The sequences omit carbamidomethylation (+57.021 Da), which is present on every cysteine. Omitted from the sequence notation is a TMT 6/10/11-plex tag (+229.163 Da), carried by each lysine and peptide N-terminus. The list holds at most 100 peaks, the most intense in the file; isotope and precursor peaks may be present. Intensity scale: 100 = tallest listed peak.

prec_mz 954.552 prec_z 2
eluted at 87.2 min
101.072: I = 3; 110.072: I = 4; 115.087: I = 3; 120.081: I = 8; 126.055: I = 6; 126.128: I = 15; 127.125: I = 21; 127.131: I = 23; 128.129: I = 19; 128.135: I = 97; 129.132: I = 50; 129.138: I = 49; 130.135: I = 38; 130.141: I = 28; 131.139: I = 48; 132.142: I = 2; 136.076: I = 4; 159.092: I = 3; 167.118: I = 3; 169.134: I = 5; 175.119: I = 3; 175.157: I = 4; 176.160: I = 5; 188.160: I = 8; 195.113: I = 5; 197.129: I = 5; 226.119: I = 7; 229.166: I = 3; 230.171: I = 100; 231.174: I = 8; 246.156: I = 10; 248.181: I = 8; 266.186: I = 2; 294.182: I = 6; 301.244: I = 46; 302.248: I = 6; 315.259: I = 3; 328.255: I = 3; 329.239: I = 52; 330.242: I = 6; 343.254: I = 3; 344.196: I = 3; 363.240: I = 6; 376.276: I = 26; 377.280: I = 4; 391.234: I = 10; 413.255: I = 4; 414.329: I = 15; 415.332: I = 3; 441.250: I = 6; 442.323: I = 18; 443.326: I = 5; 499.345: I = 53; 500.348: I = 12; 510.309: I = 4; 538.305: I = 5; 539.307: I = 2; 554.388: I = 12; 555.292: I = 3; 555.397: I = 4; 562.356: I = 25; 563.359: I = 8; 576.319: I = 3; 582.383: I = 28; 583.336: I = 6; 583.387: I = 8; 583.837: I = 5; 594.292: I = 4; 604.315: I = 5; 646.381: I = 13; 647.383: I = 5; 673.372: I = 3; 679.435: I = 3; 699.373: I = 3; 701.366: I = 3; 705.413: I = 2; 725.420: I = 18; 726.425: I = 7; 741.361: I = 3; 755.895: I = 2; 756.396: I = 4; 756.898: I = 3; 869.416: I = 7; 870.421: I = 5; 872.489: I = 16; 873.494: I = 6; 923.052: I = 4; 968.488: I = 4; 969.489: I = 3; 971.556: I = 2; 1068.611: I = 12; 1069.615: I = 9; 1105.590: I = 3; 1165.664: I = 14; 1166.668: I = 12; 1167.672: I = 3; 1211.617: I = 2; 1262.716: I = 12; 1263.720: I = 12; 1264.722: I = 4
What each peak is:
230.171  intact tag
128.135  reporter ion
499.345  b3+
329.239  b1+
129.132  reporter ion
129.138  reporter ion
131.139  reporter ion
301.244  a1+
130.135  reporter ion
130.141  reporter ion
582.383  b4-CH4SO+
376.276  y1+
562.356  y2+
127.131  reporter ion
127.125  reporter ion
128.129  reporter ion
442.323  b2+
725.420  y3+
872.489  y4+
414.329  a2+
126.128  reporter ion
1165.664  y7+
646.381  b4+
1262.716  y8+
500.348  b3+ isotope
1166.668  y7+ isotope
1068.611  y6+
1263.720  y8+ isotope
391.234  int PPPV
1069.615  y6+ isotope
583.387  b4-CH4SO+ isotope
563.359  y2+ isotope
120.081  immonium F
231.174  intact tag isotope
726.425  y3+ isotope
873.494  y4+ isotope
330.242  b1+ isotope
302.248  a1+ isotope
294.182  int PPV
583.336  y7++
441.250  int PPVF
169.134  int PV-CO
197.129  int PV
443.326  b2+ isotope
583.837  y7++ isotope
195.113  int PP
538.305  int PPPVF
647.383  b4+ isotope
604.315  int PPVFY
377.280  y1+ isotope
136.076  immonium Y
1264.722  y8+ 2nd isotope
344.196  int PVF
159.092  immonium W
1167.672  y7+ 2nd isotope
415.332  a2+ isotope
701.366  int PPPVFY
167.118  int PP-CO
679.435  b5-CH4SO+
971.556  y5+
132.142  reporter ion isotope
539.307  int PPPVF isotope
Rank 1: VIGM[Oxidation]PPPVFYWK
Probability correct: 0.99
Elemental formula: C89[13C]8H144N16[15N]2O19S | Theoretical neutral mass: 1907.0785 Da | Bonds covered: 11 of 11 | Taxon: Mus musculus | Residues the ladder does not order: none

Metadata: Species of origin: Mus musculus. Sample conditions: material: skeletal muscle. Protein digestion was performed with trypsin. Tandem mass spectra were obtained on Q Exactive HF.